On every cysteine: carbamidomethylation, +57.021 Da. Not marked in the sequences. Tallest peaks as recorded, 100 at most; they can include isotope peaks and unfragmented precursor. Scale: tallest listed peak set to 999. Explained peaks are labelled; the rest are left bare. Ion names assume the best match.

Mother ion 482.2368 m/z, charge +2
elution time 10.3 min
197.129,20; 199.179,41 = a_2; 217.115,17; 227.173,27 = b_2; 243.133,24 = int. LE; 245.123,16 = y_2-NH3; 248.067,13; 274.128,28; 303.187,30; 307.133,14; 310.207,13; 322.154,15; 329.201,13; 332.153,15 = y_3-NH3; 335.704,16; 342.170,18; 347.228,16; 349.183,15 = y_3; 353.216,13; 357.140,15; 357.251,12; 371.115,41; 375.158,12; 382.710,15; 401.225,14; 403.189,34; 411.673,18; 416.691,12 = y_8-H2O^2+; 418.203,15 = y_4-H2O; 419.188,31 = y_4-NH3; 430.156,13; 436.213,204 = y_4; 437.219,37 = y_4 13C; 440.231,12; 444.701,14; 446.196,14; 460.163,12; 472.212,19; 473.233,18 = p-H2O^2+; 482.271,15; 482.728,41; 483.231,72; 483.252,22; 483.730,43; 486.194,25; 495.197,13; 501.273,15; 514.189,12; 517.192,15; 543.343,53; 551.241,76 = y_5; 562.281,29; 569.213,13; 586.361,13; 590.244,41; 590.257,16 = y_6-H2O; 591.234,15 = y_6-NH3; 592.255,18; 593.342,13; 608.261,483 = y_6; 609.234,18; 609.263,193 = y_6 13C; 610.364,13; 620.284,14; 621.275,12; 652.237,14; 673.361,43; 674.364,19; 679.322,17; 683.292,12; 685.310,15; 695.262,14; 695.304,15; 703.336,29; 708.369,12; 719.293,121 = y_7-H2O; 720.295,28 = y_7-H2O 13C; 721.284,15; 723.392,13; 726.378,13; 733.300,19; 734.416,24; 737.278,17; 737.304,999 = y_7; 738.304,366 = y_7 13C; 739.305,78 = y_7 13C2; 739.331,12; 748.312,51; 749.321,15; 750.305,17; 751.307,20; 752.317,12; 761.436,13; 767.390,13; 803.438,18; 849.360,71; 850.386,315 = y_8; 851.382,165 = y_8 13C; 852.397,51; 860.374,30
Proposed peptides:
- LLEGDSSSR (confidence 99%)
Elemental formula: C38H66N12O17; Theoretical neutral mass: 962.4669 Da; Precursor error: -8.1 ppm; Intensity explained: 67%; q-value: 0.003; Protein match: von Willebrand factor A domain-containing protein 5A (VWA5A, O00534); Residues: 99-107; Species: Homo sapiens

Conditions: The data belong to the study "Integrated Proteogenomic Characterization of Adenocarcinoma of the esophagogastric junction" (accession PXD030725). Species of origin: Homo sapiens. Conditions of this sample: material: esophagogastric junction tissue. Digestion: trypsin. The instrument used was autoflex.